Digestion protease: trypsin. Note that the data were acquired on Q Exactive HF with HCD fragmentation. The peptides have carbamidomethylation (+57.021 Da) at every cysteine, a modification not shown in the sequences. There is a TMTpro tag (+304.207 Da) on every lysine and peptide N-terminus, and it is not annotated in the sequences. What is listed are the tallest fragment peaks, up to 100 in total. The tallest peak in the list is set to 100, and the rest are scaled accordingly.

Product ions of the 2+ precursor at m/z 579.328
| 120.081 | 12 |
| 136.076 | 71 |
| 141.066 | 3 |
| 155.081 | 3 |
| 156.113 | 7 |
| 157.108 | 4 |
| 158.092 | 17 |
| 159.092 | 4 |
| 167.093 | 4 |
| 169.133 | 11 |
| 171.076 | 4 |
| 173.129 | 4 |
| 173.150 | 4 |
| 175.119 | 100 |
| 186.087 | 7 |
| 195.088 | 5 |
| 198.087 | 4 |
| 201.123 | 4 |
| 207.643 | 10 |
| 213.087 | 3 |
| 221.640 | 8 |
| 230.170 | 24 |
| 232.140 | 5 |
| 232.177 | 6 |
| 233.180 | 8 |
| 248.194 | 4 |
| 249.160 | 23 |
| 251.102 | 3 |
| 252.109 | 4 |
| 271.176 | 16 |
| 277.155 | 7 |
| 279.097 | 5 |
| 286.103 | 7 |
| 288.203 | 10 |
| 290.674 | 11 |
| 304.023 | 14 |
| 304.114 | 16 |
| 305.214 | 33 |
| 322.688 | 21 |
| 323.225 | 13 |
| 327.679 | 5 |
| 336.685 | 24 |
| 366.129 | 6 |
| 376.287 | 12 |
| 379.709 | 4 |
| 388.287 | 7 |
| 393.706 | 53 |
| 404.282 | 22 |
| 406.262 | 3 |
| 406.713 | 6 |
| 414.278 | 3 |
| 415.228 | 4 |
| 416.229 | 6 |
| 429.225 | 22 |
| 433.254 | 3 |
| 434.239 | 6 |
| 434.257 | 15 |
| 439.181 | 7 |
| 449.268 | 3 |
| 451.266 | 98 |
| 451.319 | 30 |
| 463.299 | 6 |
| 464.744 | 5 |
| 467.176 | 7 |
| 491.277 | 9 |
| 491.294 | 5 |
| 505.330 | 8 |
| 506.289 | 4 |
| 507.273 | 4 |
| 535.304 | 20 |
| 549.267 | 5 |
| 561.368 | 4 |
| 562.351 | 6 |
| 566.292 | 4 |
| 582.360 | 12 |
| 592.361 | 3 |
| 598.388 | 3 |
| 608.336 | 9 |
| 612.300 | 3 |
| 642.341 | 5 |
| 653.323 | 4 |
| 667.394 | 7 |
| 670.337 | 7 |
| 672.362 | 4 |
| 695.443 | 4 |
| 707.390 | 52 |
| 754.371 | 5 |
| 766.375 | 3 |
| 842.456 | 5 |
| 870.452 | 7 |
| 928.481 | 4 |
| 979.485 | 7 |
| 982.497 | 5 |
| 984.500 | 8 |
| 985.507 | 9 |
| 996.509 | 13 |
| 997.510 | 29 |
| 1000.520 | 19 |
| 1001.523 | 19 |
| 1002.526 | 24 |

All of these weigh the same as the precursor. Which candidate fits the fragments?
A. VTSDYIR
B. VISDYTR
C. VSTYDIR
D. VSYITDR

Candidate A.

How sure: 99%
Matched peaks: 175.119 y(1), 288.203 y(2), 451.266 y(3), 566.292 y(4), 653.323 y(5), 754.371 y(6), 404.282 b(1), 505.330 b(2), 592.361 b(3), 707.390 b(4), 870.452 b(5), 157.108 y(1)-18, 158.092 y(1)-17, 271.176 y(2)-17, 433.254 y(3)-18, 434.239 y(3)-17, 549.267 y(4)-17, 376.287 a(1), 842.456 a(5), 286.103 int TSD-18, 304.114 int TSD, 366.129 int SDY, 467.176 int TSDY, 136.076 imm(Y), 305.214 whole tag